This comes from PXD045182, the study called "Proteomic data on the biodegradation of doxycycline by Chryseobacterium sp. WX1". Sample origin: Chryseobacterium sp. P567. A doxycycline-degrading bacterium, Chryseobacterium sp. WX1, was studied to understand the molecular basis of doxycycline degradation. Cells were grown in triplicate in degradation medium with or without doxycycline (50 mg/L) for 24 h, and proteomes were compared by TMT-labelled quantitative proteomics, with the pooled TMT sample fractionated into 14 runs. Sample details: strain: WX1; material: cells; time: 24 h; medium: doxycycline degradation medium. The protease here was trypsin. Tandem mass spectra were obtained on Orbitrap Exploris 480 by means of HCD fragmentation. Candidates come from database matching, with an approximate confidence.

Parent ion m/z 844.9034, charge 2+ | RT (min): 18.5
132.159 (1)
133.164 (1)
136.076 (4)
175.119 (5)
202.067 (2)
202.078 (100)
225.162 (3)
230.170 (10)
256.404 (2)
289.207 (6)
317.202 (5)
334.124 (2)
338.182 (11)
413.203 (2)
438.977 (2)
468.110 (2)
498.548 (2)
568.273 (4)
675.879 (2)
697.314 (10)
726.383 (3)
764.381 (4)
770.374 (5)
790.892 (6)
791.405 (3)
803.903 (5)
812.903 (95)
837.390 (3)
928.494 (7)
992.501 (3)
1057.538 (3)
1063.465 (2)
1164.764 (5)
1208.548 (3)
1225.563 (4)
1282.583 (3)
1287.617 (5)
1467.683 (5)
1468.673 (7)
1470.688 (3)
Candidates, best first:
1) (tmt)-SM(ox)QATLDETEYR (confidence 99%)
Monoisotopic mass: 1687.7926 Da
Error: -0.2 ppm
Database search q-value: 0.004
Measured neutral mass: 1687.792 Da
Stretches of unproven order: Q3-T5, L6-D7, T9-E10
Ion assignments:
175.12	y1 +R
338.18	y2 +Y
568.27	y4 +TE
697.31	y5 +E
1225.56	y10
317.20	b1 +(tmt)-S
764.38	b5
1208.55	y10-NH3
928.49	b7-CH4SO
1057.54	b8-CH4SO
1287.62	b10-CH4SO
289.21	a1
812.90	prec-CH4SO++
136.08	Y immonium
230.17	cleaved tag